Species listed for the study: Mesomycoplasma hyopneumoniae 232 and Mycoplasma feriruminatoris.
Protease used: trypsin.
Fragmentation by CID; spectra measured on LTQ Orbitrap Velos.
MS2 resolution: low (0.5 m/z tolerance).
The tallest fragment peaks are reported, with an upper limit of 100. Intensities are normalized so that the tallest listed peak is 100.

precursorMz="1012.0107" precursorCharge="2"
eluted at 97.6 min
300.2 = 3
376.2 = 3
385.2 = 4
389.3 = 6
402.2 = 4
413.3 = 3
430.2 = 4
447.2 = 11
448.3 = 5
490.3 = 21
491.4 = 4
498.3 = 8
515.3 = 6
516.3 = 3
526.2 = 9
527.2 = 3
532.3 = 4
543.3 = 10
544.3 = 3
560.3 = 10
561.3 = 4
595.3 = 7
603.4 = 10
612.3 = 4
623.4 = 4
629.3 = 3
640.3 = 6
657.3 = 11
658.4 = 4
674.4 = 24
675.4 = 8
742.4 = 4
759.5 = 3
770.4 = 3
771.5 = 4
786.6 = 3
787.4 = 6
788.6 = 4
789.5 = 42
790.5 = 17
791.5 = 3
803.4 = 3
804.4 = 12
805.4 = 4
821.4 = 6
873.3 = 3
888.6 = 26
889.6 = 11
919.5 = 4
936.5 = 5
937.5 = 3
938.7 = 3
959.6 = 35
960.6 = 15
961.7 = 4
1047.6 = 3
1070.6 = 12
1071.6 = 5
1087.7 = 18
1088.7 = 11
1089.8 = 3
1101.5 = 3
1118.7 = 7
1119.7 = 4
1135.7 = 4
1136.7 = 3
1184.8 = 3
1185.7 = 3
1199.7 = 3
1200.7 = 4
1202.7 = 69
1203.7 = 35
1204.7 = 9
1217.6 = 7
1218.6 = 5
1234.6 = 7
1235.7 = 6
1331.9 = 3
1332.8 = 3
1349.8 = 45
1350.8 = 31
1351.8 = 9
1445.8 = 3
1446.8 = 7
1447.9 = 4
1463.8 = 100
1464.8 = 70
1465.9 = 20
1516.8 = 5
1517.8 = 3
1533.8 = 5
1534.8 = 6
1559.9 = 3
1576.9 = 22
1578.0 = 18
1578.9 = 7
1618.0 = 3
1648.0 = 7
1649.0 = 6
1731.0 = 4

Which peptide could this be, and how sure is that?
FNNAINFDQAVDALTIEK
Match confidence: confident

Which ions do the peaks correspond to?
389.3: y(3) +IEK; 490.3: y(4) +T; 603.4: y(5) +L; 789.5: y(7) +DA; 888.6: y(8) +V; 959.6: y(9) +A; 1087.7: y(10) +Q; 1202.7: y(11) +D; 1349.8: y(12) +F; 1463.8: y(13) +N; 1576.9: y(14) +I; 1648.0: y(15) +A; 376.2: b(3) +FNN; 447.2: b(4) +A; 560.3: b(5) +I; 936.5: b(8) +NFD; 1135.7: b(10) +QA; 1234.6: b(11) +V; 1533.8: b(14) +DAL; 771.5: y(7)-H2O; 1070.6: y(10)-NH3; 1445.8: y(13)-H2O; 1446.8: y(13)-NH3; 1559.9: y(14)-NH3; 430.2: b(4)-NH3; 543.3: b(5)-NH3; 657.3: b(6)-NH3; 803.4: b(7)-H2O; 804.4: b(7)-NH3; 919.5: b(8)-NH3; 1047.6: b(9)-NH3; 1118.7: b(10)-NH3; 1217.6: b(11)-NH3; 1516.8: b(14)-NH3; 1731.0: b(16)-NH3; 532.3: a(5); 674.4: b(6) or y(6); 448.3: b(4) M+1; 491.4: y(4) M+1; 544.3: b(5)-NH3 M+1; 561.3: b(5) M+1; 658.4: b(6)-NH3 M+1; 790.5: y(7) M+1; 805.4: b(7)-NH3 M+1; 889.6: y(8) M+1; 937.5: b(8) M+1; 960.6: y(9) M+1; 1071.6: y(10)-NH3 M+1; 1088.7: y(10) M+1; 1119.7: b(10)-NH3 M+1; 1136.7: b(10) M+1; 1203.7: y(11) M+1; 1218.6: b(11)-NH3 M+1; 1235.7: b(11) M+1; 1350.8: y(12) M+1; 1447.9: y(13)-NH3 M+1; 1464.8: y(13) M+1; 1517.8: b(14)-NH3 M+1; 1578.0: y(14) M+1; 1649.0: y(15) M+1

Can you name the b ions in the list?
b3, b4, b5, b8, b10, b11 and b14.

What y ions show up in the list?
y3, y4, y5, y7, y8, y9, y10, y11, y12, y13, y14 and y15.